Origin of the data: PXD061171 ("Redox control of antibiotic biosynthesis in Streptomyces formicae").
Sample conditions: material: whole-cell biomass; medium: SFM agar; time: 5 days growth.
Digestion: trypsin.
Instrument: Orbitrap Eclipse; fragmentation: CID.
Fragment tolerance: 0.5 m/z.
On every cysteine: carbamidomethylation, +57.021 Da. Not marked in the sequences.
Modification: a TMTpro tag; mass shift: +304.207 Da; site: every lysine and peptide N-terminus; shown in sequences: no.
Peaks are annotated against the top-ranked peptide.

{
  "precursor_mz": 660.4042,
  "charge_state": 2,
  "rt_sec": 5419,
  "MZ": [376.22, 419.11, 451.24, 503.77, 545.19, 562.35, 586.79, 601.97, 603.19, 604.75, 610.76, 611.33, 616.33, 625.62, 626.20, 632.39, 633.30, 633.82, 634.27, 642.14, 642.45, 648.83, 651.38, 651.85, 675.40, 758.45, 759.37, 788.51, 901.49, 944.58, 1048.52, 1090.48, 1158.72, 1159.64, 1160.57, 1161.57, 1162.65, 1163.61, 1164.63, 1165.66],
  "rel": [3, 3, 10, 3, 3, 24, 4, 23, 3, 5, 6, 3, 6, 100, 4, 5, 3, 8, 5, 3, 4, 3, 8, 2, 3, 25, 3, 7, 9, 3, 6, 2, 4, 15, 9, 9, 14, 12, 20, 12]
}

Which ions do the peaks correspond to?
758.45	y6
562.35	b3
901.49	b6
651.38	parent-H2O^2+
788.51	b5
1048.52	b7
944.58	y8
759.37	y6 isotope
376.22	b1
675.40	b4

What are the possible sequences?
AADLLLFPR
Match confidence: 0.99
Other possibilities: n/a

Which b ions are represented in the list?
b1, b3, b4, b5, b6 and b7.

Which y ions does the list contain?
y6 and y8.